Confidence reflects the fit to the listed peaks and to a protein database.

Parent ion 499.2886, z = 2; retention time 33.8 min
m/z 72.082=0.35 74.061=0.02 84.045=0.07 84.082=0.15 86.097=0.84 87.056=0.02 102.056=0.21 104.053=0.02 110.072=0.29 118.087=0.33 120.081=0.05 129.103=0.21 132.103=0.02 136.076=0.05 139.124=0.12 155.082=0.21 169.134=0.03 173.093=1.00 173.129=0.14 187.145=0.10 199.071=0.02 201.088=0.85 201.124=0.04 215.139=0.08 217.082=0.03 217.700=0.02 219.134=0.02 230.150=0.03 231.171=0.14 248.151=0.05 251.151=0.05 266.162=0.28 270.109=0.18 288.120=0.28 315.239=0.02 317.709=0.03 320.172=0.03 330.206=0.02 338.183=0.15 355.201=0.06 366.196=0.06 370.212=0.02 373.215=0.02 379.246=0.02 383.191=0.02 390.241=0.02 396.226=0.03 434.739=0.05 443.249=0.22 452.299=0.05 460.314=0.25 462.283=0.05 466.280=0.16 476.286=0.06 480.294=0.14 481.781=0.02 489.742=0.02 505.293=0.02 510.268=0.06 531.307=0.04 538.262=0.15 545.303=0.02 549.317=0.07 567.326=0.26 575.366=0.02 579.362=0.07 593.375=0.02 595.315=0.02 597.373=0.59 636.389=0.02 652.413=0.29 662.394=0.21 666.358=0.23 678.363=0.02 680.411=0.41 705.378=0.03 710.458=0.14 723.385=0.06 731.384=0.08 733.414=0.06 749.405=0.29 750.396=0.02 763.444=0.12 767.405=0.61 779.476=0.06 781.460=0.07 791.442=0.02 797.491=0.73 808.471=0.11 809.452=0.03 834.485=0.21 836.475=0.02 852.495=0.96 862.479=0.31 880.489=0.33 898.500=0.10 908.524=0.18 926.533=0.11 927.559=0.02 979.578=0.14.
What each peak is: 118.087 -> y1, 231.171 -> y2, 460.314 -> y4, 597.373 -> y5, 710.458 -> y6, 797.491 -> y7, 926.533 -> y8, 201.088 -> b2, 288.120 -> b3, 538.262 -> b5, 666.358 -> b6, 767.405 -> b7, 880.489 -> b8, 579.362 -> y5-H2O, 779.476 -> y7-H2O, 390.241 -> y7-H2O²⁺, 908.524 -> y8-H2O, 270.109 -> b3-H2O, 383.191 -> b4-H2O, 862.479 -> b8-H2O, 173.093 -> a2, 510.268 -> a5, 852.495 -> a8, 173.129 -> int. SL-CO, 187.145 -> int. TI-CO, 199.071 -> int. ES-H2O, 201.124 -> int. SL, 215.139 -> int. TI, 217.082 -> int. ES, 230.150 -> int. KT, 251.151 -> int. LH, 266.162 -> int. HK, 320.172 -> int. SLH-H2O, 338.183 -> int. SLH, 379.246 -> int. LHK, 466.280 -> int. SLHK, 480.294 -> int. LHKT, 72.082 -> imm. V, 74.061 -> imm. T, 84.045 -> imm. E-H2O, 84.082 -> imm. K-NH3, 86.097 -> imm. L/I, 102.056 -> imm. E, 110.072 -> imm. H
Peptide call: AESLHKTIV [firm, 99%]
Calculated monoisotopic mass: 996.5604 Da | Cleavages seen: 8 of 8 | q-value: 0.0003 | Source protein: Neurofibromin (NF1, P21359) | Location: 805-813 | Measured neutral mass: 996.563 Da | Residues whose order the peaks leave open: none

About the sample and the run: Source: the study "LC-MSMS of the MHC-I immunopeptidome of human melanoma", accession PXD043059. Derived from Homo sapiens. Conditions of this sample: extract: MHC class I immunoprecipitated peptides. Was there a digestion step? No, the peptides were measured without protease treatment. Measurements were performed with orbitrap as the instrument.